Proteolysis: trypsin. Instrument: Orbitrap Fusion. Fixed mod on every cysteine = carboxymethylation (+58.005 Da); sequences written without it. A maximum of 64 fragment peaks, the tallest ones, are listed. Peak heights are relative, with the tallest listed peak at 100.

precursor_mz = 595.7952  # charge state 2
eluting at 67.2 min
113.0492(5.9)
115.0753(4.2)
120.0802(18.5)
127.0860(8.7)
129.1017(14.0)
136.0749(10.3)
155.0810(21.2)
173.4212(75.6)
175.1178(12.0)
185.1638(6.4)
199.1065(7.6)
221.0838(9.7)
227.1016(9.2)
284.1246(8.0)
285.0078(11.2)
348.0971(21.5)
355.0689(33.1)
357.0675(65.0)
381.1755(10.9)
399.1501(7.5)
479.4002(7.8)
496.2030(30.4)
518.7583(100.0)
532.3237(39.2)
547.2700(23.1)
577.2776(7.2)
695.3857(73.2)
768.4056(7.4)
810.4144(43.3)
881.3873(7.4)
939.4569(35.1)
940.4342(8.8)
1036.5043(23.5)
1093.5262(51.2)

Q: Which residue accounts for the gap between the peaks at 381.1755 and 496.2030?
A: The gap is 115.0275, which matches aspartate (D), residue mass 115.0269.

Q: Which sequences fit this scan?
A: {"PGPEDYPLFR": "99%"}

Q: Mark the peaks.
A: 120.0802 = immonium F, 127.0860 = a2, 136.0749 = immonium Y, 155.0810 = b2, 175.1178 = y1, 199.1065 = int PE-CO, 227.1016 = int PE, 284.1246 = int GPE, 381.1755 = b4, 399.1501 = int GPED, 496.2030 = b5, 518.7583 = y8^2+, 532.3237 = y4, 547.2700 = y9^2+, 695.3857 = y5, 810.4144 = y6, 939.4569 = y7, 1036.5043 = y8, 1093.5262 = y9

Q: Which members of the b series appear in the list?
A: b2, b4 and b5.

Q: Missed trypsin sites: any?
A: No missed cleavages.